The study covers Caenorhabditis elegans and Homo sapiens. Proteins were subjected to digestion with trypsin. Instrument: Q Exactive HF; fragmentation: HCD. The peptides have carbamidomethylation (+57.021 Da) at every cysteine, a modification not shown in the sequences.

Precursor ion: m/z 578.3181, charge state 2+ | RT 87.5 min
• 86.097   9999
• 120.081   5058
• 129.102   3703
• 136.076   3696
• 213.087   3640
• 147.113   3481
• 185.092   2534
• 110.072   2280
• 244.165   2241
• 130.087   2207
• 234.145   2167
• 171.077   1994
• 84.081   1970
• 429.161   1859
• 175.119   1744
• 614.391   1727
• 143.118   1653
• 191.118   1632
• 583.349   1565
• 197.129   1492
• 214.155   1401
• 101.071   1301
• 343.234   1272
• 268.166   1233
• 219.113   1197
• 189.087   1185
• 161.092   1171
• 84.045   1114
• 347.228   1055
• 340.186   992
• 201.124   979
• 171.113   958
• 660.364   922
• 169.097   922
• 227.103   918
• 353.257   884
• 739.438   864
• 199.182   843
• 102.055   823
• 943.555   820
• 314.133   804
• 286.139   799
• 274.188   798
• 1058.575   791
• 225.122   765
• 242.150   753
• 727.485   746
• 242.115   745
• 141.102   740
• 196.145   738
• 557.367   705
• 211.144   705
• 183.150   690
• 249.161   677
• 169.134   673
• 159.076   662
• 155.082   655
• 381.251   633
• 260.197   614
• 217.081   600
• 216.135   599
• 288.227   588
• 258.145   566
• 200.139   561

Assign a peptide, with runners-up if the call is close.
PDTDIGPLISK
Probability correct: 0.99

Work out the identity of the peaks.
immonium K-17 (84.081), immonium L/I (86.097), y1-18 (129.102), y1-17 (130.087), y1 (147.113), a2 (185.092), b2 (213.087), y2-18 (216.135), y2 (234.145), int IGP (268.166), a3 (286.139), b3 (314.133), y3 (347.228), int IGPL (381.251), b4 (429.161), y5 (557.367), y6 (614.391), y7 (727.485), y9 (943.555), y10 (1058.575)

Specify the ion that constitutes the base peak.
Peak m/z 86.097 -> immonium L/I: the immonium ion of leucine or isoleucine.